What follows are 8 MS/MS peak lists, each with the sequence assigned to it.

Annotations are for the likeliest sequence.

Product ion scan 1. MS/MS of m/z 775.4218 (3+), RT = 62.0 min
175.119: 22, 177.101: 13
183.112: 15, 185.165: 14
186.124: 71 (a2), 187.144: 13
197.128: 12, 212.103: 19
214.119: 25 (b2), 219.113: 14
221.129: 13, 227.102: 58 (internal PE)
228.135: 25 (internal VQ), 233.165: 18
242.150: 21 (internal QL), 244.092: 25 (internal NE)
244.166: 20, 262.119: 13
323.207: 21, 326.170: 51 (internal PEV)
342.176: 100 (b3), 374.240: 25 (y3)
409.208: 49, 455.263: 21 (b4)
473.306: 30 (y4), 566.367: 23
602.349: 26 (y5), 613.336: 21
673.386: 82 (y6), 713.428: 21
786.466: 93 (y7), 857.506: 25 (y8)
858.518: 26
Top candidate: NVQLPEVTINEETALAEVNLK
Chance of being right: 0.90

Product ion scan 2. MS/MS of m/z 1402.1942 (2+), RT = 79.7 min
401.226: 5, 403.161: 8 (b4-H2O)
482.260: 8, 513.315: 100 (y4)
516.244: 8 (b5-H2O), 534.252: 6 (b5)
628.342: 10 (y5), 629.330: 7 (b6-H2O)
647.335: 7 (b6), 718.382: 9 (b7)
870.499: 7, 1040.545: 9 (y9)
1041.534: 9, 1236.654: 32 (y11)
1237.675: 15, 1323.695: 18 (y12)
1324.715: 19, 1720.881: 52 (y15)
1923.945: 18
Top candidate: DAFSLLAYSDPWNSPVGNQLDPIQR
Chance of being right: 0.90

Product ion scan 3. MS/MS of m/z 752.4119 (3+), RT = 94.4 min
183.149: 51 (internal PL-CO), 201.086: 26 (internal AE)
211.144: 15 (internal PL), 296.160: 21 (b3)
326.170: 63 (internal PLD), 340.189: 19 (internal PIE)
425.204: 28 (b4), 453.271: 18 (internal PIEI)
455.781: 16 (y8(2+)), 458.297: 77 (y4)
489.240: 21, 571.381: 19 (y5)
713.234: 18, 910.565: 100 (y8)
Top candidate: [Gln->pyro-Glu]-QLAEFVPLDYSVPIEIPTIK
Chance of being right: 0.90

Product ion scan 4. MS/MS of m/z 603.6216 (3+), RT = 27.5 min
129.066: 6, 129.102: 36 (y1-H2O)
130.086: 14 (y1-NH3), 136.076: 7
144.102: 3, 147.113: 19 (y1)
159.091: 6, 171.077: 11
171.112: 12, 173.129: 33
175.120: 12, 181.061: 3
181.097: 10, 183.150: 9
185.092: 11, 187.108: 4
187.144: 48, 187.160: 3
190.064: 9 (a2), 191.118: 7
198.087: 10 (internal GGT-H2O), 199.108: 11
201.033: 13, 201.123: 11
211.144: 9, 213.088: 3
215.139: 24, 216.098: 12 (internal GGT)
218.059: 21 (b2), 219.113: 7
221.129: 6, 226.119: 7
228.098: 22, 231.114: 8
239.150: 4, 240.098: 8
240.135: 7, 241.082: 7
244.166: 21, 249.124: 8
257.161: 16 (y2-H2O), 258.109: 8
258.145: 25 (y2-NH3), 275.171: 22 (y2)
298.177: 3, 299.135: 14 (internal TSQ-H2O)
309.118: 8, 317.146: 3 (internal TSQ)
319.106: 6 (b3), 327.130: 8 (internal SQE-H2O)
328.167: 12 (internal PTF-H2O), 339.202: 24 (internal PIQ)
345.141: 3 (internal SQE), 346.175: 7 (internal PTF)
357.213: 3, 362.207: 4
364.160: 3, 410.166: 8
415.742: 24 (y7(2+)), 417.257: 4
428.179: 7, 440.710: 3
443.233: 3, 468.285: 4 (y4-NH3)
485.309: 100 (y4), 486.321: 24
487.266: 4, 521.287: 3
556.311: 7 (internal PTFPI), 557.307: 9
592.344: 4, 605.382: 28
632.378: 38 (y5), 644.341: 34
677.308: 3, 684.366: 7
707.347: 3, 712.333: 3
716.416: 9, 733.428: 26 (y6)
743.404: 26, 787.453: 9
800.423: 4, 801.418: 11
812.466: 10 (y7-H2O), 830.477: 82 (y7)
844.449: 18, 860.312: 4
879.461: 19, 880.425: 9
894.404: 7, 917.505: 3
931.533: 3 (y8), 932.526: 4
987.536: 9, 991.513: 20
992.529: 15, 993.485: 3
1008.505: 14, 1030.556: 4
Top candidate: GC[Carbamidomethyl]TSQEGGTTPTFPIQK
Chance of being right: 0.99

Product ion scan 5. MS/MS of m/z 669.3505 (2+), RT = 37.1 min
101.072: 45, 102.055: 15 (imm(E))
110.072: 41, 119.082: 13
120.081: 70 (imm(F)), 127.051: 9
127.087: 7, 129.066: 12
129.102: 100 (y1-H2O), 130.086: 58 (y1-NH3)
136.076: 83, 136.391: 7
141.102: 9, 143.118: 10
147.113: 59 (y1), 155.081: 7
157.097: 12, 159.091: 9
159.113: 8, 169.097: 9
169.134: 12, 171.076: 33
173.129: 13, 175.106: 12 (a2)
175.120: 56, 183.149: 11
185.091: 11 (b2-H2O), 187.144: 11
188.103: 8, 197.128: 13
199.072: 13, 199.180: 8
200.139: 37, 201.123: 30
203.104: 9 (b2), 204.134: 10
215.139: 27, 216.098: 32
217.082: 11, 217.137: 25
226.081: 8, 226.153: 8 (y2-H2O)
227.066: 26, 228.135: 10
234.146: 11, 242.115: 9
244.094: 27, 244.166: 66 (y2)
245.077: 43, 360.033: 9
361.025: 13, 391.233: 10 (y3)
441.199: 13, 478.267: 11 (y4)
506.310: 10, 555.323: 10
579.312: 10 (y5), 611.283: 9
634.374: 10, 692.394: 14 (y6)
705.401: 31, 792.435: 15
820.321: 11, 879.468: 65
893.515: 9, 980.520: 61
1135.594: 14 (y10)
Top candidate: TTNESLLTSFPK
Chance of being right: 0.99

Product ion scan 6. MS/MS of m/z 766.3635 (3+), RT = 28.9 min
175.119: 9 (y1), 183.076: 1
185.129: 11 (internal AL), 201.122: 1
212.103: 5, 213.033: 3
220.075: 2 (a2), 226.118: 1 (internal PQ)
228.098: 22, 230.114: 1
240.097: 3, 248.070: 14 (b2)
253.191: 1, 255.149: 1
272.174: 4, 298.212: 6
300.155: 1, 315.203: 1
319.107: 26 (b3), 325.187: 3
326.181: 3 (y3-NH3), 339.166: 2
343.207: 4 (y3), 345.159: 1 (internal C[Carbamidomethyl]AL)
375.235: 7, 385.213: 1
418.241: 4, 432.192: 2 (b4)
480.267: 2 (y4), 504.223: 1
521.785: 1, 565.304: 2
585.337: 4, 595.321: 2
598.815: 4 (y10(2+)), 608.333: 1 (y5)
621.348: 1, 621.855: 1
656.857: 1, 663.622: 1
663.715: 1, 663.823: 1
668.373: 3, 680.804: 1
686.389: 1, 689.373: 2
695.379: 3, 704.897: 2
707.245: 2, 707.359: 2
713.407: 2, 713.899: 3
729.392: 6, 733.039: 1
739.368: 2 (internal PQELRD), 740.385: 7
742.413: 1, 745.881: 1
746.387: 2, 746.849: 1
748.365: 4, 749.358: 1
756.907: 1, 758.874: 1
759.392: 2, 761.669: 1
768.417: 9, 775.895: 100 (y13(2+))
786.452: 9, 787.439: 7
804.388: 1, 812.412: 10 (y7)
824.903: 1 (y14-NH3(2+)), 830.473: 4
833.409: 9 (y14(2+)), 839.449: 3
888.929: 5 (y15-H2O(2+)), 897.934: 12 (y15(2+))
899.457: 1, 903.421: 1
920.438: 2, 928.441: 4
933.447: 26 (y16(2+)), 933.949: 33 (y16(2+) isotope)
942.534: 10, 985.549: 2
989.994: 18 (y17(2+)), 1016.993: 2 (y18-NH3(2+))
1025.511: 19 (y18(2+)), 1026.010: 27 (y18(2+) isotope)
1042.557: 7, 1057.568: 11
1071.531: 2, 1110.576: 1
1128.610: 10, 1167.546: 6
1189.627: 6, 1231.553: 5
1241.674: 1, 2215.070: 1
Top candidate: SC[Carbamidomethyl]ALAEDPQELRDGFQHPAR
Chance of being right: 0.99

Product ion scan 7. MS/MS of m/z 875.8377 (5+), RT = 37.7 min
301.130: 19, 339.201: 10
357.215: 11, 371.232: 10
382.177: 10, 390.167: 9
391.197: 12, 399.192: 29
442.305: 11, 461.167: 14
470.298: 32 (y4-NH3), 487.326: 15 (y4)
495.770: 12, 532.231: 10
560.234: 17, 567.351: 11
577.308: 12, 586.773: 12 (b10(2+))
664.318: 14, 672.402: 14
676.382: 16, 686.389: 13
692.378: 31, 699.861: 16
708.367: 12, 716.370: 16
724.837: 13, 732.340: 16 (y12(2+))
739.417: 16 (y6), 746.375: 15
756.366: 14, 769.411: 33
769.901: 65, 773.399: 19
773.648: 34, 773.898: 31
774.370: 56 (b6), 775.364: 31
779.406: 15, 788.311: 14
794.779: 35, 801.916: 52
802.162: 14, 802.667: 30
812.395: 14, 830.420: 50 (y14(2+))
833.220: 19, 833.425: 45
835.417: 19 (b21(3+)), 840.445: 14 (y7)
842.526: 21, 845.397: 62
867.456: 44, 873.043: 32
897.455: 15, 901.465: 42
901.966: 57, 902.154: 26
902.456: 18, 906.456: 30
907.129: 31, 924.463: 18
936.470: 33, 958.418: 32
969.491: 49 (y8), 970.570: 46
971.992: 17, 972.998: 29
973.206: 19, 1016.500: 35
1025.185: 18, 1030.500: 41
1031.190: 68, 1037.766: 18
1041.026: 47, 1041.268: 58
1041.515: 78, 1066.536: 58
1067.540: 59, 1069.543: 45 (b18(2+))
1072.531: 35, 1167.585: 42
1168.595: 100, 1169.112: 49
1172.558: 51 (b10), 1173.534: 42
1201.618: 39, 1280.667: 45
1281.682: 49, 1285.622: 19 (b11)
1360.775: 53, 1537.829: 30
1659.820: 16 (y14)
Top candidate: TIVC[Carbamidomethyl]YHPSVDIPYEHTKPIPRPDPVHNNEETHDQVLK
Chance of being right: 0.90

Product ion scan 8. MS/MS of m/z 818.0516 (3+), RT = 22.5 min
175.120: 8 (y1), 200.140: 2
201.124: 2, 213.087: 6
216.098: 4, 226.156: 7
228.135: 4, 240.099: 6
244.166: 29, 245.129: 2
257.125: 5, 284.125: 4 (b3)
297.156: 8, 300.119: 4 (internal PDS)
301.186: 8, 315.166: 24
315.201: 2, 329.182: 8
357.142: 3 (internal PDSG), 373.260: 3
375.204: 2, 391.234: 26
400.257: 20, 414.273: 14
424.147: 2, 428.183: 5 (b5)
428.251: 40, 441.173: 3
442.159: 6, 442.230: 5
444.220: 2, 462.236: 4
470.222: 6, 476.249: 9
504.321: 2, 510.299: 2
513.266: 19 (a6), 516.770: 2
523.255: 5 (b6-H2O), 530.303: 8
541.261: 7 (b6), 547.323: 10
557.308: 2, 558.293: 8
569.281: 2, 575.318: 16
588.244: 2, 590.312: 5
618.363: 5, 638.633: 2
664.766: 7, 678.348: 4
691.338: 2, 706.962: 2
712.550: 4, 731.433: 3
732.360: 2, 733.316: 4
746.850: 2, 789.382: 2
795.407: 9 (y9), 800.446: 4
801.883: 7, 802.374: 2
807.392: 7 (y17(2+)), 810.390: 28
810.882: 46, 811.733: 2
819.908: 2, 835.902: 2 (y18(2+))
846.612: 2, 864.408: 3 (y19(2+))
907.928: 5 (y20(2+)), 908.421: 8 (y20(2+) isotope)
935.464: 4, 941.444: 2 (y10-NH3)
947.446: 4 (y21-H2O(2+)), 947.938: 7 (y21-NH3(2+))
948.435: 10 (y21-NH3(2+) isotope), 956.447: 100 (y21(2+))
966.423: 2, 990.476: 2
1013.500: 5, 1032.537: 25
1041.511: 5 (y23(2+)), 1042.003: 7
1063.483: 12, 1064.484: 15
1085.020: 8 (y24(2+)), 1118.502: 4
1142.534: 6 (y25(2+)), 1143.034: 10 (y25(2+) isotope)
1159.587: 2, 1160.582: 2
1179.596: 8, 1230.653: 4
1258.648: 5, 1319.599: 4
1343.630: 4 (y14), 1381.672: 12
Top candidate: APDSGLPSGGGGRPGC[Carbamidomethyl]AYPGSPGPGAR
Chance of being right: 0.90

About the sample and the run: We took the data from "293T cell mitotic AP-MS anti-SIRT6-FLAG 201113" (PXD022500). Sample: Homo sapiens. The study asks how SIRT6 and the anaphase-promoting complex (APC/C) regulate each other during mitosis. HEK293T cells stably expressing FLAG-tagged SIRT6 or an empty vector were arrested in mitosis with paclitaxel, and anti-FLAG immunoprecipitates were analysed by affinity purification mass spectrometry to find SIRT6 interaction partners. Paclitaxel-arrested 293T cells lysed, anti-FLAG immunoprecipitation, SDS-PAGE, in-gel tryptic digestion; nano-LC C18 120 min gradient, Q Exactive HF-X DDA, ion trap CID MS/MS; Sequest HT/Proteome Discoverer and SAINT scoring. Experimental condition: strain: HEK293T; material: cells; treatment: paclitaxel (mitotic arrest); time: mitosis; medium: DMEM with 10% fetal bovine serum; extract: anti-FLAG immunoprecipitation, in-gel digest. The proteins had been digested by trypsin. Ion dissociation was performed by HCD.